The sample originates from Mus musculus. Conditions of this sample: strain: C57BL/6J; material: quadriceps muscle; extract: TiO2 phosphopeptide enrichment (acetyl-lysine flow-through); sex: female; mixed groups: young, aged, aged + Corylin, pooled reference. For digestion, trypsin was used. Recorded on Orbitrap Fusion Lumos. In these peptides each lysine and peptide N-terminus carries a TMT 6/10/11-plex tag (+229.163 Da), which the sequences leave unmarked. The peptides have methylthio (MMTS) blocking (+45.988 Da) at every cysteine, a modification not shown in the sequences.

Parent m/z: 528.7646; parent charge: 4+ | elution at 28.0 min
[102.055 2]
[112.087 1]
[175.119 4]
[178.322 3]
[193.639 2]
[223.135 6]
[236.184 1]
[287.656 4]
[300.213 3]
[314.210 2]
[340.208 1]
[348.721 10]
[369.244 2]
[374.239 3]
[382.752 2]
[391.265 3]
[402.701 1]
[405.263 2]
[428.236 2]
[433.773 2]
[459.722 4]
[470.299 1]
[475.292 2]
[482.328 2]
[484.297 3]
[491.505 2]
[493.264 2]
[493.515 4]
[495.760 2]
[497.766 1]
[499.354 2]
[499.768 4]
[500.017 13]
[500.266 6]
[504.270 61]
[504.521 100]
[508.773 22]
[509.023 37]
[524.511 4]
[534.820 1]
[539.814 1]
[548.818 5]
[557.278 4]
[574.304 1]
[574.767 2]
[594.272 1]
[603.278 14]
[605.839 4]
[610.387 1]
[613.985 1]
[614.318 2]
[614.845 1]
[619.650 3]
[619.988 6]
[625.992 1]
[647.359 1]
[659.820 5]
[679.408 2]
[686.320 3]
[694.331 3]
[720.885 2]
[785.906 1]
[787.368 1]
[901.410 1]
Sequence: RLQS(+79.97)IGTENTEENRR (99%)
PTMs: phosphorylation on S4; Monoisotopic mass: 2111.0323 Da; Intensity explained: 66%; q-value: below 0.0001; Observed mass: 2111.029 Da; Order not shown by the fragments: T7-E8, T10-E11, N13-R14
Peak identities: 102.06 -> imm E | 112.09 -> imm R-NH3 | 175.12 -> y1 | 193.64 -> b1(2+) | 223.14 -> y3(2+) | 287.66 -> y4(2+) | 314.21 -> b3(2+) | 348.72 -> b4-H3PO4(2+) | 402.70 -> y6(2+) | 405.26 -> b5-H3PO4(2+) | 428.24 -> y3-NH3 | 433.77 -> b6-H3PO4(2+) | 459.72 -> y7(2+) | 482.33 -> b2-NH3 | 484.30 -> b7-H3PO4(2+) | 499.35 -> b2 | 504.27 -> precursor-H3PO4(4+) | 504.52 -> precursor-H3PO4(4+) M+1 | 524.51 -> precursor-NH3(4+) | 548.82 -> b8-H3PO4(2+) | 557.28 -> y4-NH3 | 574.30 -> y4 | 574.77 -> y9(2+) | 594.27 -> y10-H2O(2+) | 603.28 -> y10(2+) | 605.84 -> b9-H3PO4(2+) | 610.39 -> b3-NH3 | 659.82 -> y11(2+) | 686.32 -> y5-NH3 | 694.33 -> y12-H3PO4(2+) | 720.89 -> b11-H3PO4(2+) | 787.37 -> y6-NH3 | 901.41 -> y7-NH3